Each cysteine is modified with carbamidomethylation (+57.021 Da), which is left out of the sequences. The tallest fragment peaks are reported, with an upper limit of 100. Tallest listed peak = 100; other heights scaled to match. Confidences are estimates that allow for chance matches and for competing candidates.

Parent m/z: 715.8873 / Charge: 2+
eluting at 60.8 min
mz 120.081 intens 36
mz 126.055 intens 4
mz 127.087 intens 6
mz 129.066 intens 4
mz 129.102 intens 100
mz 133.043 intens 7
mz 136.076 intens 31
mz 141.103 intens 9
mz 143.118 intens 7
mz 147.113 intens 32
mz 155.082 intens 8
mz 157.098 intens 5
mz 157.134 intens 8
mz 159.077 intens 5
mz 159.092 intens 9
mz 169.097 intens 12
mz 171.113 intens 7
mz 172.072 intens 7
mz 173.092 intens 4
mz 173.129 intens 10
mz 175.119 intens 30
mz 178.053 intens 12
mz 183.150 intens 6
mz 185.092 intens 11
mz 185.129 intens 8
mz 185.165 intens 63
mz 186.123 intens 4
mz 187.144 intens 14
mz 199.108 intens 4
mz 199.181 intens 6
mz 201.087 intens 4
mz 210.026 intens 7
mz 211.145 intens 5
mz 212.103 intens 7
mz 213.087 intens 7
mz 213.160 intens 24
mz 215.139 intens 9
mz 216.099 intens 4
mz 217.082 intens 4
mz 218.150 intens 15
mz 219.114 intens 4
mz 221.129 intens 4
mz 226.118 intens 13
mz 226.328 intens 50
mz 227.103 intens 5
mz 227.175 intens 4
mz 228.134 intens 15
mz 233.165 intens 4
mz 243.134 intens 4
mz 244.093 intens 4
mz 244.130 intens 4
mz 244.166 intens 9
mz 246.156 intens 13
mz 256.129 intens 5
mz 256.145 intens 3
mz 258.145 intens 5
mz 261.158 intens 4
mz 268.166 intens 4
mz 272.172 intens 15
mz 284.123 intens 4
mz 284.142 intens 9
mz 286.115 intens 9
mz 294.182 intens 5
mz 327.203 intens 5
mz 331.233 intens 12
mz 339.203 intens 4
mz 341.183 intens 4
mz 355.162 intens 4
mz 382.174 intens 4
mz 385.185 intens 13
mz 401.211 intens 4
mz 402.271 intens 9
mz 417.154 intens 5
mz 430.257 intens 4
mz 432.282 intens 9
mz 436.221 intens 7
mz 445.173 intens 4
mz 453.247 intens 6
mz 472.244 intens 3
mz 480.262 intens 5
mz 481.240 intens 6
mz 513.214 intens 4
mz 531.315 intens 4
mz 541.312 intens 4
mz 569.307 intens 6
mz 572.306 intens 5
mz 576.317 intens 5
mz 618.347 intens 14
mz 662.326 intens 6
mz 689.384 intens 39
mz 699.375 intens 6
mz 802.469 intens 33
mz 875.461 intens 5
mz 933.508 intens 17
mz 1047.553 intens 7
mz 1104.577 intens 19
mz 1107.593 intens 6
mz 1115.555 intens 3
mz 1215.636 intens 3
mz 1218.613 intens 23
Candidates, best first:
#1 VLNGNMLASEALAK [secure]
Precursor mass error: +0.1 ppm
Explained intensity: 41%
From protein: inositol-1,4-bisphosphate 1-phosphatase (Inpp1, A0ABK0LV86)
Location: 157-170
Organism: Rattus norvegicus
Neutral mass: 1429.760 Da
Fragment matches:
129.102 y1-H2O
147.113 y1
185.165 a2
213.160 b2
218.150 y2
286.115 internal NGN
327.203 b3
331.233 y3
402.271 y4
417.154 internal NGNM
480.262 b5-H2O
481.240 b5-NH3
531.315 y5
618.347 y6
689.384 y7
802.469 y8
933.508 y9
1047.553 y10
1104.577 y11
1218.613 y12

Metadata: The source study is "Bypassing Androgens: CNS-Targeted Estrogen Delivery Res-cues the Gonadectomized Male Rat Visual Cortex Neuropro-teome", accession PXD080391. Biological source: Rattus norvegicus. The sample: strain: Brown Norway; material: visual cortex; treatment: orchiectomy. Proteolysis: trypsin. Acquired on Orbitrap Exploris 480.